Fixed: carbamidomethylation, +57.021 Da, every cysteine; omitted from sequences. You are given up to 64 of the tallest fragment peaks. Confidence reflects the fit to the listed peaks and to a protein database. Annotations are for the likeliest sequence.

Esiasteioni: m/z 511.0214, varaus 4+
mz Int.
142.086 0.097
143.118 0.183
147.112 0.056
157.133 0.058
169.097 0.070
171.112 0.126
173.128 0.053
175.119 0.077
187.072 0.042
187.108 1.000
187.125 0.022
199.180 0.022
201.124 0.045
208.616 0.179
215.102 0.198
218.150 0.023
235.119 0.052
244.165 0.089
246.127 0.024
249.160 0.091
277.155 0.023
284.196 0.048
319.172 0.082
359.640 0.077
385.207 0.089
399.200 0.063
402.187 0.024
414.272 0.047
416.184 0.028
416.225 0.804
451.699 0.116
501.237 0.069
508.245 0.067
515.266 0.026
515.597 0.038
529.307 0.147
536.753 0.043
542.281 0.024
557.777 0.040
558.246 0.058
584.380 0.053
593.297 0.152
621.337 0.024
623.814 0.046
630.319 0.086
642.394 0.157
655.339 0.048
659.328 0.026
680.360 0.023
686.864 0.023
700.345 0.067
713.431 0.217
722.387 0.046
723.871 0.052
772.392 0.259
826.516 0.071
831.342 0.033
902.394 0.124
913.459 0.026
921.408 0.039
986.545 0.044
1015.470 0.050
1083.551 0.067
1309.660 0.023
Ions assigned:
175.119,y(1)
319.172,y(3)
416.225,y(4)
208.616,y(4)²⁺
529.307,y(5)
642.394,y(6)
713.431,y(7)
826.516,y(8)
986.545,y(9)
1309.660,y(12)
655.339,y(12)²⁺
723.871,y(13)²⁺
772.392,y(14)²⁺
515.266,y(14)³⁺
215.102,b(2)
385.207,b(4)
700.345,b(13)²⁺
399.200,y(4)-NH3
187.108,a(2)
143.118,internal LG-CO
171.112,internal LG
187.072,internal DA
235.119,internal PH
284.196,internal LGI
515.597,y(14)³⁺+i
Proposed peptides: {"DVLGIPHDAHCLALLPGSR": "almost certain"}
PTMs: only the fixed ones
Molecular formula: C89H145N27O26S
Monoisotopic mass: 2040.0575 Da
Bonds covered: 13 of 18
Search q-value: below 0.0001
Source protein: Lipid-A-disaccharide synthase (lpxB, P10441)
Location: 183-201
Species: Escherichia coli

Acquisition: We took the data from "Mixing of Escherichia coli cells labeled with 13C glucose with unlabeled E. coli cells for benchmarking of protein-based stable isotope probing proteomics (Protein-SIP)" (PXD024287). This sample is of Escherichia coli origin. The sample: strain: K-12; material: cell pellet; medium: M9 minimal medium with glucose. The protease used was trypsin. For these measurements the instrument was Q Exactive Plus and fragmentation was done by HCD.